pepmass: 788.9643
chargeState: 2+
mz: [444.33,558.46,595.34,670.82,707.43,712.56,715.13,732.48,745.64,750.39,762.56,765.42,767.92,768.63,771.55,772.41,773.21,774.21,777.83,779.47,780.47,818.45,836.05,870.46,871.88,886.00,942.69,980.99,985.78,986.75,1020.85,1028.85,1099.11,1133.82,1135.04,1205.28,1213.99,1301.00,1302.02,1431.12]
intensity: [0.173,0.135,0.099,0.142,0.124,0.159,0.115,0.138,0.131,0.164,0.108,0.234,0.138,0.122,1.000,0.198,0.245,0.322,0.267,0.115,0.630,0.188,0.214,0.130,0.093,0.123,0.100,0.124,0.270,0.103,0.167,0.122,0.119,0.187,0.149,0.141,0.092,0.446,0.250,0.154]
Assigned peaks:
444.33	y4
670.82	y6 +LL
985.78	y9 +DSL
1099.11	y10 +L
1213.99	y11 +D
1301.00	y12 +S
707.43	b6
1020.85	b9 +SLL
1133.82	b10 +L
1431.12	b13 +ALI
986.75	y9 iso1
1302.02	y12 iso1
Match: LYSDLDSLLLALIK - near certain
Elemental formula: C74H125N15O22 | Precursor error: +1.1 ppm | Share of listed intensity explained: 28% | Backbone bonds with an ion: 9 of 13 | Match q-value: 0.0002

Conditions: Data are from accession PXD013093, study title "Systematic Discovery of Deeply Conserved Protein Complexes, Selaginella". Origin (species): Selaginella moellendorffii. The sample: run type: fraction series; material: green tissue; extract: native protein extract, size exclusion chromatography; fraction: SEC fraction 05. Protease used: trypsin. Acquired on Orbitrap Fusion Lumos. Fragment tolerance: 0.5 m/z.